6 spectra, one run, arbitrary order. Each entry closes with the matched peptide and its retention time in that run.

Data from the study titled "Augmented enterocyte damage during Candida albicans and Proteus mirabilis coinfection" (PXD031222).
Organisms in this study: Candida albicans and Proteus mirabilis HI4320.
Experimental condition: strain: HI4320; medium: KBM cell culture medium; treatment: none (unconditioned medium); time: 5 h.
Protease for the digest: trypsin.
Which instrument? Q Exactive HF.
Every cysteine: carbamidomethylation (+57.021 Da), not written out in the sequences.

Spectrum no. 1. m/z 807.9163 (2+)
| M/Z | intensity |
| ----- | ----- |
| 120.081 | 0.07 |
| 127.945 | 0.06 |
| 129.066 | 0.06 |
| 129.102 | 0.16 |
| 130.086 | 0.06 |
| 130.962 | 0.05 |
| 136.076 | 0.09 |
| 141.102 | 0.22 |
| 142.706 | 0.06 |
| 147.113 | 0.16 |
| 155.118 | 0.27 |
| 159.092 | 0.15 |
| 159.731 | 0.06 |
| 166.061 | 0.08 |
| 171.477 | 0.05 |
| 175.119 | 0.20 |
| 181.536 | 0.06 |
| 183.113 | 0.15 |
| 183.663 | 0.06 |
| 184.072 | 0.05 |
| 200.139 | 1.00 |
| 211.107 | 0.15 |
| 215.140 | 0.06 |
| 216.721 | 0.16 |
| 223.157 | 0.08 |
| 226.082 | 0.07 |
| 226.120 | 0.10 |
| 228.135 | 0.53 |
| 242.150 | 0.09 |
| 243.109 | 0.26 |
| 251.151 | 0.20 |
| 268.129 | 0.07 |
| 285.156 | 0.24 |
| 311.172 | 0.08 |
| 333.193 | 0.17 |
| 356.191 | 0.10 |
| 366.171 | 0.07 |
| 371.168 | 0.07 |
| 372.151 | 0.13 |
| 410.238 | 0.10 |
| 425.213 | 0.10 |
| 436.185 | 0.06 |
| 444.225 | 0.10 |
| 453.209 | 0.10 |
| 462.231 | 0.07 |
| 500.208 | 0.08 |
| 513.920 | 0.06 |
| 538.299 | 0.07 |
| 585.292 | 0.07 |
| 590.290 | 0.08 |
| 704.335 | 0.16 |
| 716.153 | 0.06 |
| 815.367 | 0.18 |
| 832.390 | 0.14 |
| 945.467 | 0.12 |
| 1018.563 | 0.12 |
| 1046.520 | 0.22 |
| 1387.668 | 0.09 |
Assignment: NIGANVTLQNQEWK
Estimated probability: 99%
Assignments: {"129.066": "internal GA", "129.102": "y1-H2O", "130.086": "y1-NH3", "147.113": "y1", "159.092": "immonium W", "200.139": "a2", "211.107": "b2-NH3", "215.140": "internal TL", "228.135": "b2", "242.150": "internal LQ", "243.109": "internal QN", "268.129": "b3-NH3", "285.156": "b3", "333.193": "y2", "356.191": "b4", "371.168": "internal QNQ", "372.151": "internal NQE", "444.225": "y3-H2O", "453.209": "b5-NH3", "462.231": "y3", "500.208": "internal QNQE", "590.290": "y4", "704.335": "y5", "815.367": "y6-NH3", "832.390": "y6", "945.467": "y7", "1046.520": "y8"}
tR = 67.8 min

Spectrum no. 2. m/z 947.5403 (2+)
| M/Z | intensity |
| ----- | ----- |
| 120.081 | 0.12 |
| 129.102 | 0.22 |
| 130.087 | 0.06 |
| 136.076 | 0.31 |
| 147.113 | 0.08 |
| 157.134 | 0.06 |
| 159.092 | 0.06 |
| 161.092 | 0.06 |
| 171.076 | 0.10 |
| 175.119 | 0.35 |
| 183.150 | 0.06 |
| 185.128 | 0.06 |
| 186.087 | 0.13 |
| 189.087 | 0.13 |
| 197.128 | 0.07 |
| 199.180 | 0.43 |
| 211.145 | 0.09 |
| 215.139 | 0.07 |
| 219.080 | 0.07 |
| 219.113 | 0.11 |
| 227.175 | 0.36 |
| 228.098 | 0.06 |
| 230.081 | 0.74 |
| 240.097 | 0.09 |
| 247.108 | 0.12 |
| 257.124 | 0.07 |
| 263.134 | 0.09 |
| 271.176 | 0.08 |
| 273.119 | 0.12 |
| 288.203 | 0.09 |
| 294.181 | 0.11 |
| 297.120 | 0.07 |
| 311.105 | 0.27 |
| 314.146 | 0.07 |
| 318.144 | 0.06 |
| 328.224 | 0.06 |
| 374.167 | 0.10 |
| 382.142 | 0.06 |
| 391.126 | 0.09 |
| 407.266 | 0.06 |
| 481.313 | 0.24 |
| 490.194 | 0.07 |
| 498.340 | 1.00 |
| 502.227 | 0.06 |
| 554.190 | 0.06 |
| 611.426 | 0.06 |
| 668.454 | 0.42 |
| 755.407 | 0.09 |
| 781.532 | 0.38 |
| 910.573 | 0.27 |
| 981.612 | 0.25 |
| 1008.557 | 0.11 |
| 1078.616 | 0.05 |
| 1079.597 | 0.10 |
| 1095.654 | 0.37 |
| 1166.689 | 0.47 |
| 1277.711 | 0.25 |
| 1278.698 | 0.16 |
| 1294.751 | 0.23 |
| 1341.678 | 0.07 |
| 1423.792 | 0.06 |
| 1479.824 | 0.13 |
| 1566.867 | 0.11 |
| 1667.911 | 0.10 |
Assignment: ILTSGQQANAELGLPLLR
Estimated probability: 99%
Assignments: {"161.092": "internal TS-CO", "171.076": "internal TS-H2O", "175.119": "y1", "183.150": "internal LP-CO", "186.087": "internal GQ", "189.087": "internal TS", "197.128": "internal LT-H2O", "199.180": "a2", "211.145": "internal LP", "215.139": "internal LT", "227.175": "b2", "257.124": "internal QQ", "271.176": "y2-NH3", "273.119": "internal SGQ", "288.203": "y2", "314.146": "internal GQQ", "328.224": "b3", "374.167": "internal TSGQ", "481.313": "y4-NH3", "498.340": "y4", "611.426": "y5", "781.532": "y7", "910.573": "y8", "981.612": "y9", "1095.654": "y10", "1166.689": "y11", "1277.711": "y12-NH3", "1294.751": "y12", "1479.824": "y14", "1566.867": "y15", "1667.911": "y16"}
Probably co-isolated: YM(+15.99)AGDPTAGM(+15.99)LSGGFLFK, charge 2, m/z 947.94; its peaks: y1 147.113, y2 294.181, b2 311.105, b3 382.142, y3 407.266, b5 554.190, y7 755.407
tR = 141.2 min

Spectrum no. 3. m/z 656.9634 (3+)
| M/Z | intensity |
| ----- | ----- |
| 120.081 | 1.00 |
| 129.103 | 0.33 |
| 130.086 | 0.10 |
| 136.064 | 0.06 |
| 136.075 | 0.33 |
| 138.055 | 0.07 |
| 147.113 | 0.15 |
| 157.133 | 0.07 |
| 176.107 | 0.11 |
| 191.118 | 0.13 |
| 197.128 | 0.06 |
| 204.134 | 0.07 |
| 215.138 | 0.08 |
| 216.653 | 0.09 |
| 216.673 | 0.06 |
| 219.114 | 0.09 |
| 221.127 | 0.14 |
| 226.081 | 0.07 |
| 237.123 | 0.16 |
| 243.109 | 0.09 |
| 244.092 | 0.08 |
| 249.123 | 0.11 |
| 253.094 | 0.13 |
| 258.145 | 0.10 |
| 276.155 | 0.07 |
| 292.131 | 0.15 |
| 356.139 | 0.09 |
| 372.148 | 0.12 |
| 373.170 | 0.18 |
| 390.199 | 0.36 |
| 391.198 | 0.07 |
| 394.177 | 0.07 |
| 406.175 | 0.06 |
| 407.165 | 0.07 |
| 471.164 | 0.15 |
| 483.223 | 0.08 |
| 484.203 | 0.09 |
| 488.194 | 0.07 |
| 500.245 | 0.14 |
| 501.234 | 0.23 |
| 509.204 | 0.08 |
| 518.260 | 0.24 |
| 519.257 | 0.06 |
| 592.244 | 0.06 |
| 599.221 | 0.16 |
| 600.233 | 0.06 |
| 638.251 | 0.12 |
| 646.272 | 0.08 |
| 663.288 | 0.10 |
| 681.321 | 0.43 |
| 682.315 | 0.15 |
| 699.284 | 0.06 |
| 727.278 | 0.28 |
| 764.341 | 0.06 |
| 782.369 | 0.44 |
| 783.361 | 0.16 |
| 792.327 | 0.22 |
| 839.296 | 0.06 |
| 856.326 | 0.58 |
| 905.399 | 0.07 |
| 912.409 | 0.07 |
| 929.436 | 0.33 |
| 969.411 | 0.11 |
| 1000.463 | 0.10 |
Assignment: AM(+15.99)HDQGAELAFTYQNEK
Estimated probability: 99%
Assignments: {"120.081": "immonium F", "129.103": "y1-H2O", "130.086": "y1-NH3", "136.075": "immonium Y", "147.113": "y1", "191.118": "internal AF-CO", "219.114": "internal AF", "221.127": "internal FT-CO", "243.109": "internal QN", "244.092": "internal DQ", "249.123": "internal FT", "253.094": "internal HD", "258.145": "y2-H2O", "276.155": "y2", "292.131": "internal YQ", "356.139": "b3", "372.148": "internal QNE", "373.170": "y3-NH3", "390.199": "y3", "406.175": "internal YQN", "407.165": "b4-CH4SO", "471.164": "b4", "483.223": "internal AFTY", "500.245": "y4-H2O", "501.234": "y4-NH3", "518.260": "y4", "592.244": "b6-CH4SO", "599.221": "b5", "663.288": "b7-CH4SO", "681.321": "y5", "699.284": "a7", "727.278": "b7", "782.369": "y6", "792.327": "b8-CH4SO", "839.296": "b8-NH3", "856.326": "b8", "912.409": "y7-NH3", "929.436": "y7", "969.411": "b9"}
tR = 50.6 min

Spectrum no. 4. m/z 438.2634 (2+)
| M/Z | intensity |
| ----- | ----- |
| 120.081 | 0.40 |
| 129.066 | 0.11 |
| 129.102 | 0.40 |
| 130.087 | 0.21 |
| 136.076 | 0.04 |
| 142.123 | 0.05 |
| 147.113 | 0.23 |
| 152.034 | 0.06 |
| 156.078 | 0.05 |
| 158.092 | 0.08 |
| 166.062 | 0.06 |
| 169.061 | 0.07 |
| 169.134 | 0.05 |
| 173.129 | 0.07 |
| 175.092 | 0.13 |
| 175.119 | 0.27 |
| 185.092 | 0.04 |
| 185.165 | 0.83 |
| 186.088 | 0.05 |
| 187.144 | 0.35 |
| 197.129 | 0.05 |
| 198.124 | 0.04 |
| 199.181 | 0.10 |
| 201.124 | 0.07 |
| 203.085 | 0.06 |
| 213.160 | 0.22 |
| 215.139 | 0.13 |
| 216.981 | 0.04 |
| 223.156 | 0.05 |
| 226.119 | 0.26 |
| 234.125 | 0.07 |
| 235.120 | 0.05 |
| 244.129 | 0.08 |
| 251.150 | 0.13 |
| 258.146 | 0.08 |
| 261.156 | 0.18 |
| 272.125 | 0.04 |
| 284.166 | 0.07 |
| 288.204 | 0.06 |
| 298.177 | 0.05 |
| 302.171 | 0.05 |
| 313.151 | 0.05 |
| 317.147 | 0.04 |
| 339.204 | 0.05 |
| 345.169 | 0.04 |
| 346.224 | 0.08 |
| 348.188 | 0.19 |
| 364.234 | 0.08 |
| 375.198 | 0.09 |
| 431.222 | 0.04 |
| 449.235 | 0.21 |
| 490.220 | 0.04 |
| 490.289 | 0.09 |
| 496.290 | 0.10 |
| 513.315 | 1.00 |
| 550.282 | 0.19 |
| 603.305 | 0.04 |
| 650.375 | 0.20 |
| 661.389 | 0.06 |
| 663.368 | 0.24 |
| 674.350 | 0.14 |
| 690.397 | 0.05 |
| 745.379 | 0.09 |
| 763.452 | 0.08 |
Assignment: LVLTTSNK
Estimated probability: 99%
Assignments: {"129.102": "y1-H2O", "130.087": "y1-NH3", "147.113": "y1", "185.165": "a2", "213.160": "b2", "244.129": "y2-NH3", "261.156": "y2", "348.188": "y3", "431.222": "y4-H2O", "449.235": "y4", "550.282": "y5", "663.368": "y6"}
tR = 24.6 min

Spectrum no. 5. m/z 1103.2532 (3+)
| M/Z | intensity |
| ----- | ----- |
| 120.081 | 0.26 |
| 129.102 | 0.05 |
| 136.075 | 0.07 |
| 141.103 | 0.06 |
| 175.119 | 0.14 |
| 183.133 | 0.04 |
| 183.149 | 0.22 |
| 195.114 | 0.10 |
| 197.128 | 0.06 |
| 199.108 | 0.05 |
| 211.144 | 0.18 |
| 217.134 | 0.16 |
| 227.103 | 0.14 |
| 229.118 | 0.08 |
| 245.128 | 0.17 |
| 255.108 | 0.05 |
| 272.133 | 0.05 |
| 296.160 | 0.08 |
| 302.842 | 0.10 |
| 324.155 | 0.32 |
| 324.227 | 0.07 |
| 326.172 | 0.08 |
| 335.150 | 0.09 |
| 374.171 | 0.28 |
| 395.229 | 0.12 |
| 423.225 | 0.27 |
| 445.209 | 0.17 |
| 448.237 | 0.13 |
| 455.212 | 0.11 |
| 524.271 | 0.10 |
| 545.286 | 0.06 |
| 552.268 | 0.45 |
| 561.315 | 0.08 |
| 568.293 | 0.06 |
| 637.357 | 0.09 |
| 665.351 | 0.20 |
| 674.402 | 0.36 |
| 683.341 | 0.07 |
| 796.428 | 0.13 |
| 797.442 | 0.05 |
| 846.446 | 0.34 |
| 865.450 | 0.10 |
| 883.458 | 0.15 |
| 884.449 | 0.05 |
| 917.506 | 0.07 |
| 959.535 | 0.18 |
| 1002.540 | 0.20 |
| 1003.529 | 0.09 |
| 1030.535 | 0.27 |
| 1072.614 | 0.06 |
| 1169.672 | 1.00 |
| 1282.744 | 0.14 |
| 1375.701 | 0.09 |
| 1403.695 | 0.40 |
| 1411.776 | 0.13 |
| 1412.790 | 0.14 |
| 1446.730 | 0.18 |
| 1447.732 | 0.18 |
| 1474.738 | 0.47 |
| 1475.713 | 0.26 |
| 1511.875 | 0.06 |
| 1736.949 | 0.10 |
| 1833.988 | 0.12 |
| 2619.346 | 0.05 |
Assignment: DRPTNVLSFPFEAPPEVELPLLGDLIICR
Estimated probability: 99%
Assignments: {"120.081": "immonium F", "175.119": "y1", "183.149": "internal LP-CO", "195.114": "internal PP", "199.108": "internal PT", "211.144": "internal LP", "217.134": "internal FP-CO", "227.103": "internal PE", "229.118": "internal EV", "245.128": "internal FP", "255.108": "b2-NH3", "272.133": "b2", "324.155": "internal PPE", "324.227": "internal LPL", "326.172": "internal PEV", "335.150": "y2", "374.171": "internal PFE", "423.225": "internal PPEV", "445.209": "internal PFEA", "448.237": "y3", "455.212": "internal PEVE", "552.268": "internal PPEVE", "561.315": "y4", "568.293": "internal PEVEL", "665.351": "internal PPEVEL", "674.402": "y5", "683.341": "b6", "796.428": "b7", "846.446": "y7", "865.450": "b8-H2O", "883.458": "b8", "917.506": "y16^2", "959.535": "y8", "1002.540": "a9", "1030.535": "b9", "1072.614": "y9", "1169.672": "y10", "1282.744": "y11", "1375.701": "a12", "1403.695": "b12", "1411.776": "y12", "1412.790": "y12 isotope", "1446.730": "a13", "1447.732": "a13 isotope", "1474.738": "b13", "1736.949": "y15", "1833.988": "y16"}
tR = 184.1 min

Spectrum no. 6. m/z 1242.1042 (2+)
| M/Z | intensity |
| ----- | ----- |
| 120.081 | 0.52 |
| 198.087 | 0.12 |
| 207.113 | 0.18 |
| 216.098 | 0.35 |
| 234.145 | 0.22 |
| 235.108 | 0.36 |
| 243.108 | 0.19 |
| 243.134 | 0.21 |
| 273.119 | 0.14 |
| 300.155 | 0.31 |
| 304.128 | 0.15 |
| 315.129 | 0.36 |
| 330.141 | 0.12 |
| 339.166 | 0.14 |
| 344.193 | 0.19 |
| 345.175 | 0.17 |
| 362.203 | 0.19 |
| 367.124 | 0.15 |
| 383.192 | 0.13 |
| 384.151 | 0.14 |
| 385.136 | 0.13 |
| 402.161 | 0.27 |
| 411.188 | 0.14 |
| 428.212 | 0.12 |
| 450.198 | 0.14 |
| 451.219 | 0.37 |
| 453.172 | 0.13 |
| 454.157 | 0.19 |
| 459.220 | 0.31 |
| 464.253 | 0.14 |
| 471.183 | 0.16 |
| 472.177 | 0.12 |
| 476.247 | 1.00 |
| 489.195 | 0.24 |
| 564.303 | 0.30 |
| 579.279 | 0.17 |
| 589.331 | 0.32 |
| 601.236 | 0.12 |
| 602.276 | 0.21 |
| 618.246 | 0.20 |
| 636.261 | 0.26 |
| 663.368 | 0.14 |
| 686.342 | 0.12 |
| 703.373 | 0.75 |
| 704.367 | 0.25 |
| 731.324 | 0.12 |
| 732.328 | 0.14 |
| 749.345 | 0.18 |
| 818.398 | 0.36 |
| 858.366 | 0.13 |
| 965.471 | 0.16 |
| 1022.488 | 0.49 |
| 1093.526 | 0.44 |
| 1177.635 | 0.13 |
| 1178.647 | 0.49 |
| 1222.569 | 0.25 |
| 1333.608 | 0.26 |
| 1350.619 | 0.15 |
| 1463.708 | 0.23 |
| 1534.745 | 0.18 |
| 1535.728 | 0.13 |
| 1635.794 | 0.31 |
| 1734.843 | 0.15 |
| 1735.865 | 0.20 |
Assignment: FSSQGEIVTALQEAGFDNINQSK
Estimated probability: 99%
Assignments: {"120.081": "immonium F", "198.087": "internal SQ-H2O", "207.113": "a2", "216.098": "internal SQ", "234.145": "y2", "235.108": "b2", "243.108": "internal NQ", "243.134": "internal EI", "273.119": "internal SQG", "300.155": "internal GEI", "304.128": "b3-H2O", "315.129": "internal QGE", "330.141": "internal NQS", "344.193": "y3-H2O", "345.175": "y3-NH3", "362.203": "y3", "402.161": "internal SQGE", "428.212": "internal QGEI", "450.198": "b4", "459.220": "y4-NH3", "476.247": "y4", "589.331": "y5", "618.246": "b6-H2O", "636.261": "b6", "686.342": "y6-NH3", "703.373": "y6", "749.345": "b7", "818.398": "y7", "965.471": "y8", "1022.488": "y9", "1093.526": "y10", "1222.569": "y11", "1333.608": "y12-NH3", "1350.619": "y12", "1463.708": "y13", "1534.745": "y14", "1635.794": "y15"}
tR = 152.4 min